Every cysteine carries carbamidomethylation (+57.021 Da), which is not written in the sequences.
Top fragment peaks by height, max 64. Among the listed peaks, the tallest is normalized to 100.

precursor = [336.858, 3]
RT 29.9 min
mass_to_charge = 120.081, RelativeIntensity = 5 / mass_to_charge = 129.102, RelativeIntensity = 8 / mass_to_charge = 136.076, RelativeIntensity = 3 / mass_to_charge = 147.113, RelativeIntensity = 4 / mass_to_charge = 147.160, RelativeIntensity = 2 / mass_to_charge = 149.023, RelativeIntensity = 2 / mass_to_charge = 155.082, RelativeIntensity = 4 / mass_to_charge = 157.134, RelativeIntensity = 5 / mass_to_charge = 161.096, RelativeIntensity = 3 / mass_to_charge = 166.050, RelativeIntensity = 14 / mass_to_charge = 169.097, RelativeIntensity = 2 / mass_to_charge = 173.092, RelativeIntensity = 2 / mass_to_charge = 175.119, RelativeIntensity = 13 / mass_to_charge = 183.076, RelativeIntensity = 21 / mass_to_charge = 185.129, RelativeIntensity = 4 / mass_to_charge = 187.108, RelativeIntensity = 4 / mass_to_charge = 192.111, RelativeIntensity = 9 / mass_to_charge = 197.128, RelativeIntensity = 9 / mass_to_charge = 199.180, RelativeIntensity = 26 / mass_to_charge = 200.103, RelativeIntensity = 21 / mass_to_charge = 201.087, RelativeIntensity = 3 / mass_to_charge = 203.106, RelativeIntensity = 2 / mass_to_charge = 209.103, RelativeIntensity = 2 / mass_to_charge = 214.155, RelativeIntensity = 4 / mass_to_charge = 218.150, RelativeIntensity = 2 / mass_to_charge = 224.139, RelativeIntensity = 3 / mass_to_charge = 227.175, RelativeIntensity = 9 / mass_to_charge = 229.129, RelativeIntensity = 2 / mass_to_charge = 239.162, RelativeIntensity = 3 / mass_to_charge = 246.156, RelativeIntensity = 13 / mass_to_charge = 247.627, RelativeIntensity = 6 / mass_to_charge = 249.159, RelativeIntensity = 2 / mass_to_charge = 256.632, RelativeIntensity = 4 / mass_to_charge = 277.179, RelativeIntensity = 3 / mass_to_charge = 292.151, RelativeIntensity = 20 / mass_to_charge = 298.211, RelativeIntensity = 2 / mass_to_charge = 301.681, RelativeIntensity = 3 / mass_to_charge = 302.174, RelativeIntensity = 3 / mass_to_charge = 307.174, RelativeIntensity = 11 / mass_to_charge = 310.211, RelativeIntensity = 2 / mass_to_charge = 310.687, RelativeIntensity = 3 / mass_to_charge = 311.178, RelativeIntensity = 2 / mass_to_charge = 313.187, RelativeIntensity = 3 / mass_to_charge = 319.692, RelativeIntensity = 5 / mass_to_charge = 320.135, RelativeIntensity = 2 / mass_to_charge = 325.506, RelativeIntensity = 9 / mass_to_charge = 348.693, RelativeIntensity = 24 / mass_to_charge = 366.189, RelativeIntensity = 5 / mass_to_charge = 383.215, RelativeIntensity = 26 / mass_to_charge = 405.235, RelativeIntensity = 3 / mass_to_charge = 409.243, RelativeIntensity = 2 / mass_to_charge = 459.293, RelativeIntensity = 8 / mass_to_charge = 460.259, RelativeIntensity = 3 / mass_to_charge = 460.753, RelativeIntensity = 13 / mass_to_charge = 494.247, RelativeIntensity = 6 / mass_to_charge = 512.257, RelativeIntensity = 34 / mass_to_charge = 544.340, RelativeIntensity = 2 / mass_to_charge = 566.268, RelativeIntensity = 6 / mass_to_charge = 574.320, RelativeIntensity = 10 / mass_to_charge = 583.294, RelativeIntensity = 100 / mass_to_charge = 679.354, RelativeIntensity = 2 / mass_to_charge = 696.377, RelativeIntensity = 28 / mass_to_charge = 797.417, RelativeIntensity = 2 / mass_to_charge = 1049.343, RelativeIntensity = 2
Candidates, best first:
  AQLLAEHAR	very high
Theoretical neutral mass: 1007.5512 Da; Share of listed intensity explained: 75%; Bond coverage: 7 of 8; Taxon: Candida albicans; Specificity: one end was not made by the enzyme
Labelled peaks:
y5: 583.29
y4: 512.26
y6: 696.38
int LL-CO: 199.18
y3: 383.22
y6++: 348.69
b2-NH3: 183.08
b2: 200.10
y5++: 292.15
y1: 175.12
y2: 246.16
y8-NH3++: 460.75
y3++: 192.11
int LL: 227.18
y4-H2O: 494.25
y4-H2O++: 247.63
y5-NH3: 566.27
y3-NH3: 366.19
int LA-CO: 157.13
int LA: 185.13
y4++: 256.63
y8-H2O++: 460.26
y7++: 405.24
int AE: 201.09
b3: 313.19
b4-NH3: 409.24
int HA: 209.10
int LLA: 298.21
y6-NH3: 679.35
y2-NH3: 229.13
int AE-CO: 173.09

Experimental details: Organism of origin: Candida albicans. Experimental condition: strain: SC5314; material: biofilm-derived extracellular vesicles; medium: RPMI 1640 with HEPES; time: 48 h biofilm growth. The protein sample was treated with trypsin for digestion. Instrument for these spectra: Q Exactive HF.